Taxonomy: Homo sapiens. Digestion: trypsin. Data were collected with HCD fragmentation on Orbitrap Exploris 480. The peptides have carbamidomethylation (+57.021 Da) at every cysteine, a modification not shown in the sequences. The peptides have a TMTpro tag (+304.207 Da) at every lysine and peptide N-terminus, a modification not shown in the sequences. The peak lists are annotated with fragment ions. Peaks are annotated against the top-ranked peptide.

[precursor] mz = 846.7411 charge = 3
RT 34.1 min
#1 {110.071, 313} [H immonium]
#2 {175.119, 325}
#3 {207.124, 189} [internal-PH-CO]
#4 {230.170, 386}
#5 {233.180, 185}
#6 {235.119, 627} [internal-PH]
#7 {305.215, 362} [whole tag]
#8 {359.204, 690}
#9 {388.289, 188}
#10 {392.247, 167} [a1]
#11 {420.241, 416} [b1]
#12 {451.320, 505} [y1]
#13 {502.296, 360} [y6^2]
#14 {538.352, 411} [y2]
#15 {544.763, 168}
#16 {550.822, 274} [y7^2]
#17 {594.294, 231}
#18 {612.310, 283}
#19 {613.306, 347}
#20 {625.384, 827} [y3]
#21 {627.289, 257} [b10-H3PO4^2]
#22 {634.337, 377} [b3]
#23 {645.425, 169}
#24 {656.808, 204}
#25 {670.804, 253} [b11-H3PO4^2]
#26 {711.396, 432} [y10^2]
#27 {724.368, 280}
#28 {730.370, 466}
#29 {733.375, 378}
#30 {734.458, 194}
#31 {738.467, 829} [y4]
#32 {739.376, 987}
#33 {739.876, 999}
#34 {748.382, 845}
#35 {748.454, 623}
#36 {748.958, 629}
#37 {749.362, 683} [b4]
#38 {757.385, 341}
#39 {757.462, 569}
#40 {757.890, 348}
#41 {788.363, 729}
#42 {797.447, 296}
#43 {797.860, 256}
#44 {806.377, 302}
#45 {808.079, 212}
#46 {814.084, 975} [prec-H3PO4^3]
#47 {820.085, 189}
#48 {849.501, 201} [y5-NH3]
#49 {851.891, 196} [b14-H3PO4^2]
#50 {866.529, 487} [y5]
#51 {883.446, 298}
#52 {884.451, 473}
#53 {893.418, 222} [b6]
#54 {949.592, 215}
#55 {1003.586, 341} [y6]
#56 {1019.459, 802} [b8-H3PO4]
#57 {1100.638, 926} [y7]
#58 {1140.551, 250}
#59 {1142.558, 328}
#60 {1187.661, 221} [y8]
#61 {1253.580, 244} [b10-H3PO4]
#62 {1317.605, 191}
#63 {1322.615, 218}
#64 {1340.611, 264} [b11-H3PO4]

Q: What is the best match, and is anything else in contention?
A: DVDDGSGS(+79.97)PHSPHQLSSK
Probability: 0.95

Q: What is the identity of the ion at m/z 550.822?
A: At m/z 550.822 the ion is y7^2, which denotes the last 7 residues (PHQLSSK), charge 2+.

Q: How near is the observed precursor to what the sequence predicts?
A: The m/z should be 846.7421 in theory, so the error is -1.2 ppm.

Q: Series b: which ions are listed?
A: b1, b3, b4 and b6.